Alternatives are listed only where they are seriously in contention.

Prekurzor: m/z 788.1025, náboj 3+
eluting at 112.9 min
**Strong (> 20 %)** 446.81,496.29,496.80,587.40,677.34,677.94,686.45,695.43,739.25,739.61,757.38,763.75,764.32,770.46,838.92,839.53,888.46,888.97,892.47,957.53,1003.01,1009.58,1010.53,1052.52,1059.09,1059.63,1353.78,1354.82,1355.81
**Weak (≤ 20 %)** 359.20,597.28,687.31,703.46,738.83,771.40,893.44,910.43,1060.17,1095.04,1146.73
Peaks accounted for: 359.20 (y3 +IAR) | 587.40 (y5 +DL) | 686.45 (y6 +V) | 757.38 (y7 +A) | 957.53 (y9 +AE) | 1353.78 (y13) | 677.34 (y13++) | 770.46 (y15++ +SV) | 695.43 (b4) | 910.43 (b7 +AGS) | 1009.58 (b8 +V) | 703.46 (b12++) | 739.25 (b13++ +A) | 838.92 (b15++ +EA) | 888.97 (b16++ +V) | 1003.01 (b18++ +DL) | 1059.09 (b19++ +I) | 1095.04 (b20++ +A) | 892.47 (b7-H2O) | 893.44 (b7-H2O M+1) | 1010.53 (b8 M+1)
Ranking:
1. (+304.21)-FSGVAGSVPDALAEAVDLIAR (highly likely, 90%)
Calculated mass: 2361.2865 Da; Mass error: -0.3 ppm; Explained intensity: 51%; Cleavages seen: 12 of 20; Species: Streptomyces formicae; Stretches of unproven order: F1-V4, A5-G6, P9-L12, D17-L18

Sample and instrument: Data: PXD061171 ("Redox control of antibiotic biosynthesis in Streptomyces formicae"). This sample is of Streptomyces formicae origin. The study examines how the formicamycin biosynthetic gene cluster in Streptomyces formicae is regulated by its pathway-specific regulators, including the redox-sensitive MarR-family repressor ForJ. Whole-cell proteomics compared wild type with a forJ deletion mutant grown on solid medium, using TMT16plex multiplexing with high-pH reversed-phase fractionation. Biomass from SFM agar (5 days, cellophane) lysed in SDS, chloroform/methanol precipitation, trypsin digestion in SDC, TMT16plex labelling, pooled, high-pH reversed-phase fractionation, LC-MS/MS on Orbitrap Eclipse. Conditions of this sample: material: whole-cell biomass; medium: SFM agar; time: 5 days growth. Protease used: trypsin. Fragmentation: CID; instrument: Orbitrap Eclipse. Fragments were measured at unit resolution, so match them within 0.5 m/z.